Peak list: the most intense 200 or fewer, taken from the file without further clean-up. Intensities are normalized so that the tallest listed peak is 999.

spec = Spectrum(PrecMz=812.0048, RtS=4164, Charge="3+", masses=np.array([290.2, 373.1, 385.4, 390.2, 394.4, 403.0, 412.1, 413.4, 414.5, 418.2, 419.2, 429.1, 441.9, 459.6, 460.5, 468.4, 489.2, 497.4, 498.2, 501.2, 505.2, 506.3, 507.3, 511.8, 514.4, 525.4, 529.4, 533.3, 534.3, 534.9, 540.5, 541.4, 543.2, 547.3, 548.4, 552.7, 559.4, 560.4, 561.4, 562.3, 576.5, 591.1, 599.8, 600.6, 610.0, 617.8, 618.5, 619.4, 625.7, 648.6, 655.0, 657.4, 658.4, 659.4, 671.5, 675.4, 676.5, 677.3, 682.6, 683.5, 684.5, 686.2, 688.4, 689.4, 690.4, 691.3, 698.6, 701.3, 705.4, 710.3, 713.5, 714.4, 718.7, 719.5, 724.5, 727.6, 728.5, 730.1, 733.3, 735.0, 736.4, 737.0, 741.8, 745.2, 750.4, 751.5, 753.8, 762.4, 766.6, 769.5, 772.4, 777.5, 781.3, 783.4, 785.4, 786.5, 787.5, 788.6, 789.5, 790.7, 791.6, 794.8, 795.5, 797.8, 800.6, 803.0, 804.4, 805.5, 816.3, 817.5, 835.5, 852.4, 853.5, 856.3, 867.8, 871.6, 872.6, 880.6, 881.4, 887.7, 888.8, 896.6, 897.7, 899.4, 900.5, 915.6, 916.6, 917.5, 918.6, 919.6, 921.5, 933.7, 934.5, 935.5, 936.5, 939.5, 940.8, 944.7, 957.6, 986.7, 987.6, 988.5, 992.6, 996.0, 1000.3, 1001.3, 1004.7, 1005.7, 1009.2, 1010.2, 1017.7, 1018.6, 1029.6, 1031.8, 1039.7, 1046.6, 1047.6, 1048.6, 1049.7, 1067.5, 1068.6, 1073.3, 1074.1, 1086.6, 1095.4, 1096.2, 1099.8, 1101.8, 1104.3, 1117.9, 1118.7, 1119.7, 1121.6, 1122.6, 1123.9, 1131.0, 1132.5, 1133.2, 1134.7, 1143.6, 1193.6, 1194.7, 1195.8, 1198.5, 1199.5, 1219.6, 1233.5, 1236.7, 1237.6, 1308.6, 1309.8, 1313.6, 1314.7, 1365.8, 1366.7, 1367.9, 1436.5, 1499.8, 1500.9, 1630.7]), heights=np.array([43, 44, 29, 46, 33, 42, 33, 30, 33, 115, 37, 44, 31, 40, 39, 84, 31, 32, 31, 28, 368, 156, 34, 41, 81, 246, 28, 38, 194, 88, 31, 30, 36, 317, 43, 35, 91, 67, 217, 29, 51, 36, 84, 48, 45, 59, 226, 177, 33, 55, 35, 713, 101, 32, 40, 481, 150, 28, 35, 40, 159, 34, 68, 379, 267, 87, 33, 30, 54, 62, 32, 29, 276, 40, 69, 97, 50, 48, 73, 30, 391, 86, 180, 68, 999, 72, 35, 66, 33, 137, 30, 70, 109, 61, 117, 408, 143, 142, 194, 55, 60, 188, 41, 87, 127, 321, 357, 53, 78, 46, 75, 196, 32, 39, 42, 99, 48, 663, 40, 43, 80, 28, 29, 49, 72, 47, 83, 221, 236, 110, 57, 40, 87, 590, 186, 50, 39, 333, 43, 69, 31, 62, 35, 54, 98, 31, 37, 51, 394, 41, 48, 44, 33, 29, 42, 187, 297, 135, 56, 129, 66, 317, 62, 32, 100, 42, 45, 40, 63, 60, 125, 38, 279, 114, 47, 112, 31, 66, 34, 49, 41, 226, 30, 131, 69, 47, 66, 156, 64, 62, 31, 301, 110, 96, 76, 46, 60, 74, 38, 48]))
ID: IGETH[Carbamidomethyl]EGASQMDWMEQEQDR, less likely, 30%; else [Carbamidomethyl]-IGETHEGASQMDWMEQEQDR, less likely, 15%; else IGE[Carbamidomethyl]THEGASQMDWMEQEQDR, less likely, 10%; else IGETHE[Carbamidomethyl]GASQMDWMEQEQDR, less likely, 10%
Too few site-determining ions to place the modification firmly.
Measured neutral mass: 2432.993 Da
Labelled peaks (first sequence): 290.2 -> y(2), 418.2 -> y(3), 419.2 -> y(3) 13C, 468.4 -> y(7)++, 525.4 -> b(10)-H2O++, 534.3 -> b(10)++, 547.3 -> y(4), 548.4 -> y(4) 13C, 561.4 -> y(8)++, 599.8 -> b(11)++, 657.4 -> b(12)++, 675.4 -> y(5), 676.5 -> y(5) 13C, 684.5 -> y(10)++, 724.5 -> b(6), 750.4 -> b(13)++, 781.3 -> b(7), 804.4 -> y(6), 805.5 -> y(6) 13C, 852.4 -> b(8), 853.5 -> b(8) 13C, 871.6 -> b(15)-H2O++, 880.6 -> b(15)++, 917.5 -> y(7)-H2O, 921.5 -> b(9)-H2O, 935.5 -> y(7), 936.5 -> y(7) 13C, 939.5 -> b(9), 944.7 -> b(16)++, 1009.2 -> b(17)++, 1067.5 -> b(10), 1068.6 -> b(10) 13C, 1073.3 -> b(18)++, 1121.6 -> y(8) or b(19)-H2O++, 1198.5 -> b(11), 1199.5 -> b(11) 13C, 1236.7 -> y(9), 1237.6 -> y(9) 13C, 1313.6 -> b(12), 1314.7 -> b(12) 13C, 1499.8 -> b(13), 1500.9 -> b(13) 13C, 1630.7 -> b(14)

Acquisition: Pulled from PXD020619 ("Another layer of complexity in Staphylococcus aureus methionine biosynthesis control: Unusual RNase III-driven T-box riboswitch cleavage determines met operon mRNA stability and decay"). Sample origin: Staphylococcus aureus subsp. aureus str. Newman. Conditions of this sample: strain: Newman; material: cells; medium: chemically defined medium without methionine; treatment: methionine addition after methionine deprivation; dose: 10 mM methionine; time: 240 min after methionine addition; method: Orbitrap Elite, label-free. Digestion: trypsin. Fragmentation used: CID. The fragment scans are low resolution (about ±0.5 m/z).